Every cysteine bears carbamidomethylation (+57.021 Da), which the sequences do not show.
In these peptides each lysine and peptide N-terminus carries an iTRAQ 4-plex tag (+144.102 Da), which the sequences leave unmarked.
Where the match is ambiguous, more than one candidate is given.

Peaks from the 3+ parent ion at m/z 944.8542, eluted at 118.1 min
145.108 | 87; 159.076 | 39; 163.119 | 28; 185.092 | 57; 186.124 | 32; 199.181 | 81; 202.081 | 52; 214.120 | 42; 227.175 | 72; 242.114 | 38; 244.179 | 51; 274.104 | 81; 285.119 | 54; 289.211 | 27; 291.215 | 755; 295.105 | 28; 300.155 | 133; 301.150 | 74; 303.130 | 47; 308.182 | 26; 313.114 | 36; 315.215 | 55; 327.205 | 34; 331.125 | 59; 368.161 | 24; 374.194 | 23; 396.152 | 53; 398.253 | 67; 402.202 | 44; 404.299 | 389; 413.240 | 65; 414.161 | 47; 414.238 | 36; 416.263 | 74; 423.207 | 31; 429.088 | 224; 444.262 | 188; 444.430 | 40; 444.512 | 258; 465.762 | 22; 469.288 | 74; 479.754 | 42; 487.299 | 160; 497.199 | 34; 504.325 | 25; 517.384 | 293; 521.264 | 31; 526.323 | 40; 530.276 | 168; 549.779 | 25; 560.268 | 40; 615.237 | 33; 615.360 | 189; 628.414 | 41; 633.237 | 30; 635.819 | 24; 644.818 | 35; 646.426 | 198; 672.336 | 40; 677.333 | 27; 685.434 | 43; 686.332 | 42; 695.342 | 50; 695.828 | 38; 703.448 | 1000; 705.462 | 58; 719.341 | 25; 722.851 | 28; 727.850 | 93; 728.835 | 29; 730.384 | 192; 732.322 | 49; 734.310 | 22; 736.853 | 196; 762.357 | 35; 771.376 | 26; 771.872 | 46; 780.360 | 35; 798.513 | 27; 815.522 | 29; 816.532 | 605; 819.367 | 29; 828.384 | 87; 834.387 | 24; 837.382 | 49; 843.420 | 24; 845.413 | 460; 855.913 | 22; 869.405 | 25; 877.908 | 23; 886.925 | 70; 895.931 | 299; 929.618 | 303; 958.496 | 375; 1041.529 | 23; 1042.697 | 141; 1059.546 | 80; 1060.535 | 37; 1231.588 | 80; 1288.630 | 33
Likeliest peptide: VATAQDDITGDGTTSNVLIIGELLK (99%)
Modifications: only the fixed ones; Elemental formula: C117[13C]6H210N30[15N]2O43; Monoisotopic mass: 2831.5372 Da; Precursor error: +1.3 ppm; Intensity explained: 68%; Backbone bonds with an ion: 19 of 24; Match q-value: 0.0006
Matched peaks:
291.215  y1
404.299  y2
517.384  y3
646.426  y4
703.448  y5
816.532  y6
929.618  y7
1042.697  y8
628.414  y10++
244.179  b1
315.215  b2
416.263  b3
487.299  b4
615.360  b5
730.384  b6
845.413  b7
958.496  b8
1059.546  b9
1231.588  b11
685.434  y5-H2O
398.253  b3-H2O
469.288  b4-H2O
828.384  b7-NH3
1041.529  b9-H2O
159.076  int. TG
186.124  int. NV-CO
199.181  int. LI-CO
202.081  int. SN
214.120  int. NV
227.175  int. LI
274.104  int. TGD
285.119  int. TSN-H2O
300.155  int. IGE
301.150  int. TAQ
303.130  int. TSN
327.205  int. NVL
331.125  int. TGDG
402.202  int. TSNV
413.240  int. IIGE
414.238  int. SNVL
145.108  tag ion

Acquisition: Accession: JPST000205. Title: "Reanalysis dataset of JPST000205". Organism of origin: Homo sapiens. Quantitative proteomics comparing a metastatic clone of the colorectal cancer cell line HCT116 with its non-metastatic parent clone. Samples were iTRAQ 4-plex labelled (metastatic: 116/117. Recorded for this sample: strain: HCT116; material: cells; health: colorectal cancer; itraq mix: metastatic clone (116, 117) vs non-metastatic parent clone (114, 115). The protein sample was treated with trypsin for digestion. Acquisition was done on LTQ Orbitrap Velos.